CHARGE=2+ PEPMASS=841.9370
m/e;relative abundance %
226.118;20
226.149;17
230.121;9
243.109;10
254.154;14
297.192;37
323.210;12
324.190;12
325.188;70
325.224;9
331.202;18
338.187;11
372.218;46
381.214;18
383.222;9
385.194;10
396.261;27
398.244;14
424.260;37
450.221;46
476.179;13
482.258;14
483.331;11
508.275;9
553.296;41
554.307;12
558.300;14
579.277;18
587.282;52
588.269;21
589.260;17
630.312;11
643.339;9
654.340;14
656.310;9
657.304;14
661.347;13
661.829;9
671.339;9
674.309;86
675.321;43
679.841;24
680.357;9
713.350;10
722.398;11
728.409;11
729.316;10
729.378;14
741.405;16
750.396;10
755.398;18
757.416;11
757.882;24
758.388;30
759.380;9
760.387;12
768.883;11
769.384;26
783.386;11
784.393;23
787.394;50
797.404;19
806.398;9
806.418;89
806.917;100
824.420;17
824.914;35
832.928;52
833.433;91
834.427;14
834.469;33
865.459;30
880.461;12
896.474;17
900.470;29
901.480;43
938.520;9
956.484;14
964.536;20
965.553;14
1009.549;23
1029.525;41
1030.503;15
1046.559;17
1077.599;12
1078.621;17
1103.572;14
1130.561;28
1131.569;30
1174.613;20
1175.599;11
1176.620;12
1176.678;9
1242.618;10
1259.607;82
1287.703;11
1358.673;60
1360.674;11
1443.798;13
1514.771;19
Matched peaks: 450.22 y4 | 587.28 y5 | 674.31 y6 | 787.39 y7 | 900.47 y8 | 1029.53 y9 | 1130.56 y10 | 1259.61 y11 | 630.31 y11^2 | 1358.67 y12 | 679.84 y12^2 | 729.38 y13^2 | 1514.77 y14 | 757.88 y14^2 | 806.42 y15^2 | 226.12 b3 | 325.19 b4 | 424.26 b5 | 553.30 b6 | 654.34 b7 | 783.39 b8 | 896.47 b9 | 1009.55 b10 | 768.88 b15^2 | 656.31 y6-H2O | 769.38 y7-H2O | 671.34 y12-NH3^2 | 797.40 y15-H2O^2 | 297.19 a4 | 396.26 a5 | 832.93 prec-H2O^2 | 833.43 prec-NH3^2 | 482.26 int(PGVVE) | 758.39 y14^2 isotope | 806.92 y15^2 isotope | 1131.57 y10 isotope
Interpretation: APGVVETELLSHSTDK
Confidence in the match: firm
Molecular formula: C72H119N19O27 | Theoretical neutral mass: 1681.8523 Da | Mass error: +4.3 ppm | Explained intensity: 58% | Cleavages seen: 13 of 15

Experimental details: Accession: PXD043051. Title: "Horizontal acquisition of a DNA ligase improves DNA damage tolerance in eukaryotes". Species sampled: Adineta vaga. Digested with trypsin. What were the spectra measured on? timsTOF Pro.